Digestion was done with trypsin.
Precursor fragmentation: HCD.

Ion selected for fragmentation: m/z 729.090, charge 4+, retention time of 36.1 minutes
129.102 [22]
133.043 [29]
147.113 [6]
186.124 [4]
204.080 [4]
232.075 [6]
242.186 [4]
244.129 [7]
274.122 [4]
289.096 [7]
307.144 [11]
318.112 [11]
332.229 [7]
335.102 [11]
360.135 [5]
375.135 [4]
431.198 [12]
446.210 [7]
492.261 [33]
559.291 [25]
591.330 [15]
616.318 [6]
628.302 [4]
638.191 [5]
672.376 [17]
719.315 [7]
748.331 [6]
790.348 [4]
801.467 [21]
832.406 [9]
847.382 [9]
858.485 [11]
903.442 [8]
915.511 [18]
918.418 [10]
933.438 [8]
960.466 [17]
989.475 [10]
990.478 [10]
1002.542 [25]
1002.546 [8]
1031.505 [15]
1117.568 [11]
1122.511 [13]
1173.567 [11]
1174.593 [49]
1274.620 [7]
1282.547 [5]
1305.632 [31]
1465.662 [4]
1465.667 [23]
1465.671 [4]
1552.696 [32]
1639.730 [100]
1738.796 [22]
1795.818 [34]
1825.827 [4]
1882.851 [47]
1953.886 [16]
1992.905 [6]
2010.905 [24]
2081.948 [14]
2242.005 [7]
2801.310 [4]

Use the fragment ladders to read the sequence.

For precursor m/z 729.090 and charge 4+: neutral mass 2912.331 Da.

y-ion series, C-terminus onward, starting at 19.018 (water plus a proton):
y1 147.113: +128.095 = K
y2 332.229: +185.116 = K(+57.02)
y3 492.261: +160.032 = C(+57.02)
y4 591.330: +99.069 = V
y6 801.467: +210.137 = tentatively L/I + P, order unknown
y7 858.485: +57.018 = G
y8 915.511: +57.026 = G
y9 1002.542: +87.031 = S
y10 1117.568: +115.026 = D
y11 1174.593: +57.025 = G
y12 1305.632: +131.039 = M
y13 1465.662: +160.030 = C(+57.02)
y14 1552.696: +87.034 = S
y15 1639.730: +87.034 = S
y16 1738.796: +99.066 = V
y17 1795.818: +57.022 = G
y18 1882.851: +87.033 = S
y19 1953.886: +71.035 = A
y20 2010.905: +57.019 = G
y21 2081.948: +71.043 = A
From the last y ion up to MH+: 831.39 = a gap that this step does not resolve

b series (read from the N-terminus; start 1.007, a proton):
b2 242.186: +241.179 = tentatively K + L/I, order unknown
b? 559.291: +317.105 = tentatively M + W, order unknown
b? 672.376: +113.085 = L/I
b? 832.406: +160.030 = C(+57.02)
b? 903.442: +71.036 = A
b? 960.466: +57.024 = G
b? 1031.505: +71.039 = A
b? 1274.620: +243.115 = tentatively D + K, or G + W, or R + S, order unknown

Result: [241.179][317.105]LC[Carbamidomethyl]AGASGVSSC[Carbamidomethyl]MGDSGG[210.137]VC[Carbamidomethyl]K[Carbamidomethyl]K, incomplete where a mass is shown. Read L as L or I.

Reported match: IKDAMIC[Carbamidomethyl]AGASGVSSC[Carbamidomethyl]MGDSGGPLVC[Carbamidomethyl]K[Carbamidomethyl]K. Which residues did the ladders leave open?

Gap 241.179 -> IK (241.179)
Gap 317.105 -> DAM (317.105)
Gap 210.137 -> PL (210.137)
The peptide's calculated mass is 2912.332 Da.

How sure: high, 90%
Interpreted peaks: 129.10 -> y_1-18, 133.04 -> immonium C(cam), 147.11 -> y_1, 204.08 -> int. C[Carbamidomethyl]A-28, 232.08 -> int. C[Carbamidomethyl]A, 242.19 -> b_2, 244.13 -> int. KD, 274.12 -> int. IC[Carbamidomethyl], 289.10 -> int. C[Carbamidomethyl]AG, 318.11 -> int. DAM, 332.23 -> y_2, 335.10 -> int. SSC[Carbamidomethyl], 360.14 -> int. C[Carbamidomethyl]AGA, 431.20 -> int. DAMI, 446.21 -> int. KDAM, 492.26 -> y_3, 559.29 -> b_5, 591.33 -> y_4, 672.38 -> b_6, 801.47 -> y_6, 832.41 -> b_7, 858.49 -> y_7, 903.44 -> b_8, 915.51 -> y_8, 960.47 -> b_9, 1002.54 -> y_9, 1031.51 -> b_10, 1117.57 -> y_10, 1174.59 -> y_11, 1274.62 -> b_13, 1305.63 -> y_12, 1465.66 -> y_13, 1552.70 -> y_14, 1639.73 -> y_15, 1738.80 -> y_16, 1795.82 -> y_17, 1882.85 -> y_18, 1953.89 -> y_19, 1992.91 -> y_20-18, 2010.91 -> y_20, 2081.95 -> y_21